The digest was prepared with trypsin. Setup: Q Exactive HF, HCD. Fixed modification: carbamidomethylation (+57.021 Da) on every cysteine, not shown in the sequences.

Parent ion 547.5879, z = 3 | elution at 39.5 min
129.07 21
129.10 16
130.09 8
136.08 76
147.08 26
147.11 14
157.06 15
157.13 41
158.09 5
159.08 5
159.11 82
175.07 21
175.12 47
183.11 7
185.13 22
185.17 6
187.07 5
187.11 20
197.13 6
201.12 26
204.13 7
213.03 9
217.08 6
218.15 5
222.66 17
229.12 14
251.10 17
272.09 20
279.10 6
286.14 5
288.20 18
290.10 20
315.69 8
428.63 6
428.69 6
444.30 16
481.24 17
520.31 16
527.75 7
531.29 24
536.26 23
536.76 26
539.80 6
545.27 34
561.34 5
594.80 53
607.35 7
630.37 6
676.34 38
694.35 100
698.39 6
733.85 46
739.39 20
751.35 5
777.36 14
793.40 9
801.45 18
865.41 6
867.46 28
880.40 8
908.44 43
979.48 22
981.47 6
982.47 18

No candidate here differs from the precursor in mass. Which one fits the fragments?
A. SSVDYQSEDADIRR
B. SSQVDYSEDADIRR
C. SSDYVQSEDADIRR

Which one? C, SSDYVQSEDADIRR.

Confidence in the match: 0.99
Peak annotations: imm. Y 136.08; a2 147.08; b2-H2O 157.06; y1-NH3 158.09; internal DA-CO 159.08; b2 175.07; y1 175.12; internal DA 187.07; internal DI-CO 201.12; internal SE 217.08; y3 2+ 222.66; internal DI 229.12; internal DY-CO 251.10; b3-H2O 272.09; internal DY 279.10; b3 290.10; y5 2+ 315.69; y3 444.30; y8 2+ 481.24; y9-H2O 2+ 536.26; y9-NH3 2+ 536.76; y9 2+ 545.27; y10 2+ 594.80; y5 630.37; y11 2+ 676.34; y12 2+ 733.85; y13 2+ 777.36
Probably co-isolated: IADGESPIYK (2+, m/z 546.78): y1 147.11; b2 185.13; y4 520.31; y5 607.35; y7 793.40; y8 908.44; y9 979.48